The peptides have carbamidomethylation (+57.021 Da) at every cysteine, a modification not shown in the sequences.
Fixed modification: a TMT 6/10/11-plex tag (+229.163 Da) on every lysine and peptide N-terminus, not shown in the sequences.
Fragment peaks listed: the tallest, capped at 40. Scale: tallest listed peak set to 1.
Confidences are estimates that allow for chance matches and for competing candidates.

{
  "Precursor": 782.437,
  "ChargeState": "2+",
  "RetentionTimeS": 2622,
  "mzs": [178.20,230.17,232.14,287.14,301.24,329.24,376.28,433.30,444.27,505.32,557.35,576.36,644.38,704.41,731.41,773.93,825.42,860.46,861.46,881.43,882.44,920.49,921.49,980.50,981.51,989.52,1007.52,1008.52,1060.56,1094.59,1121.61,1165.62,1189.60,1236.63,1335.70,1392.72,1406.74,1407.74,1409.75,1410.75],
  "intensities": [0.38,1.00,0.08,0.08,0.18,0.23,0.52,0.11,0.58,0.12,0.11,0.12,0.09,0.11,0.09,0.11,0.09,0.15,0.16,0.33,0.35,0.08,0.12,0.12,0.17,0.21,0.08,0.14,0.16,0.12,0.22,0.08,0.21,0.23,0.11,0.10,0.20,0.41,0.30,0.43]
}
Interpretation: VDLSSEQAEK
Reliability: secure
Other possibilities: none
Modified residues: only the fixed ones | Elemental formula: C61[13C]8H116N14[15N]2O24 | Calculated monoisotopic mass: 1562.8557 Da | Backbone bonds with an ion: 9 of 9 | Protein: Protein FAM98B (Fam98b, Q80VD1) | Neutral mass: 1562.859 Da | Stretches of unproven order: none
Peak assignments: {"y1 +K": 376.28, "y2 +E": 505.32, "y3 +A": 576.36, "y4 +Q": 704.41, "y6 +SE": 920.49, "y7 +S": 1007.52, "b1 +V": 329.24, "b2 +D": 444.27, "b3 +L": 557.35, "b4 +S": 644.38, "b5 +S": 731.41, "b6 +E": 860.46, "y7-H2O": 989.52, "a1": 301.24, "cleaved tag": 230.17, "b6 isotope": 861.46}

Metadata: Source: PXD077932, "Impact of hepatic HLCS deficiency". Organism: Mus musculus. Experimental condition: run type: fraction series; material: liver; genotype: Hlcs floxed; time: 24 h fasted; tmt mix: eGFP-injected control and iCre-injected Hlcs liver knockout; fraction: 15. The digestion used trypsin. Peptides were fragmented with HCD and the spectra were recorded on Orbitrap Fusion Lumos.